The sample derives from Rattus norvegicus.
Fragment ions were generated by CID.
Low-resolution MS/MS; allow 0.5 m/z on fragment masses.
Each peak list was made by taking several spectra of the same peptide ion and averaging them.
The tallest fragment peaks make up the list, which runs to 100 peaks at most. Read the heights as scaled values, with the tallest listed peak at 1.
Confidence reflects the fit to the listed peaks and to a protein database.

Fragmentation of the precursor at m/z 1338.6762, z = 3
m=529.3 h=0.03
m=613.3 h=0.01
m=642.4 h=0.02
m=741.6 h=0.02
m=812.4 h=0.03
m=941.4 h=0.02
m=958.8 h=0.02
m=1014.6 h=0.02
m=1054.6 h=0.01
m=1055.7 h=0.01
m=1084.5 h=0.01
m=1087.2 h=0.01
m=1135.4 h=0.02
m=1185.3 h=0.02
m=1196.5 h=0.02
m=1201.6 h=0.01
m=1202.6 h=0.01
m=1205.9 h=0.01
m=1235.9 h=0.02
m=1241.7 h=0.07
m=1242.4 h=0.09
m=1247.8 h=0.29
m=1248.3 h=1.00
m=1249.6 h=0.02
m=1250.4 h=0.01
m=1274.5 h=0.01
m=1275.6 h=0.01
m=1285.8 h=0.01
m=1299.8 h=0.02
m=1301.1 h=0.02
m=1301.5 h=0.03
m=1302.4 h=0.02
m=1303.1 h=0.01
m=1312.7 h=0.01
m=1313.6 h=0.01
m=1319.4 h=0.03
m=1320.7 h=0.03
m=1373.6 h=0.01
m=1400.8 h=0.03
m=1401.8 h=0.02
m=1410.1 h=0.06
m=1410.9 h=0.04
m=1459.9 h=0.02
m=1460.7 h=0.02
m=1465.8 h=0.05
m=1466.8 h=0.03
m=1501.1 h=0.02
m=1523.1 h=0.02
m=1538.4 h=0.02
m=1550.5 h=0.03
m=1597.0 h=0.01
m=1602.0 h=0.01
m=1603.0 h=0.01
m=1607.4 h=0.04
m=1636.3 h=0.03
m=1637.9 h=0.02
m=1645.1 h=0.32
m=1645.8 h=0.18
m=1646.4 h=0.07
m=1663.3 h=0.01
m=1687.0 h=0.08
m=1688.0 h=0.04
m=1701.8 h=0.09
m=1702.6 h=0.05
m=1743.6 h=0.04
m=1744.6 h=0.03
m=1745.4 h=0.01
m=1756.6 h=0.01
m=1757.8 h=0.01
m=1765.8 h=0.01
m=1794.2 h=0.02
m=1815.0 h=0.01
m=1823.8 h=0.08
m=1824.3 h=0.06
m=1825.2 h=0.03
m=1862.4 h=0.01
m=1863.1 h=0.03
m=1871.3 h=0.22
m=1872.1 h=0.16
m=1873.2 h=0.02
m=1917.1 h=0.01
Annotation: 529.3 (y4), 642.4 (y5 +L), 812.4 (y7 +AV), 941.4 (y8 +E), 1135.4 (y19(2+)), 1523.1 (y26(2+)), 1645.1 (y28(2+) +PF), 1701.8 (y29(2+) +L), 1794.2 (y31(2+) +GQ), 1871.3 (y33(2+) +PG), 1247.8 (y33(3+)), 1301.1 (y34(3+) +C[+57.0215]), 1687.0 (b30(2+)), 1743.6 (b31(2+) +L), 1823.8 (b32(2+) +C[+57.0215]), 1400.8 (y24-18(2+)), 1242.4 (b33-18(3+) or y33-17(3+))
Peptide matches:
  LC[+57.0215]PGGQLPFLLYGTEVHTDTNKIEEFLEAVLC[+57.0215]PPR 0.99
Monoisotopic mass: 4013.0067 Da | Matched intensity: 35% | Bonds covered: 12 of 34 | Protein: Chloride intracellular channel protein 1 (Clic1, Q6MG61) | Residues: 58-92 | Organism: Rattus norvegicus | Order not shown by the fragments: P3-G4, G5-Q6, P8-F9, L10-V16, H17-L27, A29-V30, P33-R35